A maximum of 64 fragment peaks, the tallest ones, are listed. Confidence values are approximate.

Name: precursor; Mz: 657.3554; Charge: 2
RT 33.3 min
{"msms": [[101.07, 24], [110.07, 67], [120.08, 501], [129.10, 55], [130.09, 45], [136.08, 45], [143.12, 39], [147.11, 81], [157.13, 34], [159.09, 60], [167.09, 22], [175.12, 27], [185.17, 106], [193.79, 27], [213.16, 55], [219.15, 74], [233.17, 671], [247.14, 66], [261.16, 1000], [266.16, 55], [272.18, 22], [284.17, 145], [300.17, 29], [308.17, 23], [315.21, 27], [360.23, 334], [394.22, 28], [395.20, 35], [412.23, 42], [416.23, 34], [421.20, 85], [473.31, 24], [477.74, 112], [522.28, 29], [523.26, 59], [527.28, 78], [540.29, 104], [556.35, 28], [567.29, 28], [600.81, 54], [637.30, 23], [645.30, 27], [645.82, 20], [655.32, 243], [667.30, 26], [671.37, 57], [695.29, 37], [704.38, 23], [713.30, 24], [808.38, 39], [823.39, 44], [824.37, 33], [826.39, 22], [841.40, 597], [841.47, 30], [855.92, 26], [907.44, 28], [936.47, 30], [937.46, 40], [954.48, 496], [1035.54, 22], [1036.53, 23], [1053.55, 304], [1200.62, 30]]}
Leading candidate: LFVLWDQQHK
Chance of being right: 99%
Mods: none
Chemical formula: C63H92N16O15
Calculated mass: 1312.6928 Da
Precursor mass error: +2.6 ppm
Explained intensity: 90%
Measured neutral mass: 1312.696 Da
Labelled peaks: [(147.11, "y1"), (284.17, "y2"), (412.23, "y3"), (540.29, "y4"), (655.32, "y5"), (841.40, "y6"), (421.20, "y6²⁺"), (954.48, "y7"), (477.74, "y7²⁺"), (1053.55, "y8"), (527.28, "y8²⁺"), (1200.62, "y9"), (600.81, "y9²⁺"), (261.16, "b2"), (360.23, "b3"), (473.31, "b4"), (129.10, "y1-H2O"), (130.09, "y1-NH3"), (266.16, "y2-H2O"), (394.22, "y3-H2O"), (395.20, "y3-NH3"), (522.28, "y4-H2O"), (523.26, "y4-NH3"), (637.30, "y5-H2O"), (823.39, "y6-H2O"), (824.37, "y6-NH3"), (936.47, "y7-H2O"), (937.46, "y7-NH3"), (1035.54, "y8-H2O"), (1036.53, "y8-NH3"), (233.17, "a2"), (185.17, "int VL-CO"), (213.16, "int VL"), (219.15, "int FV-CO"), (247.14, "int FV"), (272.18, "int LW-CO"), (300.17, "int LW"), (101.07, "imm Q"), (110.07, "imm H"), (120.08, "imm F"), (159.09, "imm W")]

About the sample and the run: Sample organism: Homo sapiens. Conditions of this sample: material: blood plasma. Fragmentation | HCD.